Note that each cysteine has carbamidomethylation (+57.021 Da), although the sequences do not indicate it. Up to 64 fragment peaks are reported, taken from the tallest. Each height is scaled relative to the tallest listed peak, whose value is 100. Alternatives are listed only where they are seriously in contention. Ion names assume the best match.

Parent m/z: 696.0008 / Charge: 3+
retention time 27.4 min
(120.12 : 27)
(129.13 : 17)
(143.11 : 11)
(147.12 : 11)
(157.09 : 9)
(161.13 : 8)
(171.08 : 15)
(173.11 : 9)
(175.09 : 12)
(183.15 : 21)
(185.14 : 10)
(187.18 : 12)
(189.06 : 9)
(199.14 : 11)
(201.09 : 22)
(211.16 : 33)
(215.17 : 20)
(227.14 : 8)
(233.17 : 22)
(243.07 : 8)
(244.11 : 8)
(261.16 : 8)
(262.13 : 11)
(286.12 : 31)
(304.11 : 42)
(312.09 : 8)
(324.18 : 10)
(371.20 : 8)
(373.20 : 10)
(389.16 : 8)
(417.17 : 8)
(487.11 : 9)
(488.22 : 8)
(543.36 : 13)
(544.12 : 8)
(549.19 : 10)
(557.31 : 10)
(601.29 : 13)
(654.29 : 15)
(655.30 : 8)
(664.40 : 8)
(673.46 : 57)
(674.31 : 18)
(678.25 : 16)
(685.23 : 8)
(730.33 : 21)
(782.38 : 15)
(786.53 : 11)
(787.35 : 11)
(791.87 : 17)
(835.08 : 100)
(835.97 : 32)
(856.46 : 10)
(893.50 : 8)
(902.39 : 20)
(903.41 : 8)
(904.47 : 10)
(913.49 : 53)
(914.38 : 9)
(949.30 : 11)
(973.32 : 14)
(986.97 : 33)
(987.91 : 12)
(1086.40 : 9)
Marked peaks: 175.09 is y1, 549.19 is y4, 678.25 is y5, 791.87 is y12 2+, 856.46 is y13 2+, 913.49 is y14 2+, 986.97 is y15 2+, 261.16 is b2, 902.39 is b7, 157.09 is y1-H2O, 286.12 is y2-NH3, 243.07 is b2-H2O, 233.17 is a2, 120.12 is Imm-F, 903.41 is b7 13C
Putative peptide: IFNEIREDDFEEFVQR (confidence 99%)
Modified residues: none | Molecular formula: C93H136N24O31 | Calculated mass: 2084.9803 Da | Precursor mass error: +0.1 ppm | Share of listed intensity explained: 27% | Backbone bonds with an ion: 8 of 15 | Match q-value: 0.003 | Order not shown by the fragments: I5-E7, D8-E11, F13-Q15

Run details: The study covers Drosophila melanogaster and Homo sapiens. Digestion of the proteins employed trypsin. MS instrument: Orbitrap Fusion. Fragment tolerance: 0.5 m/z.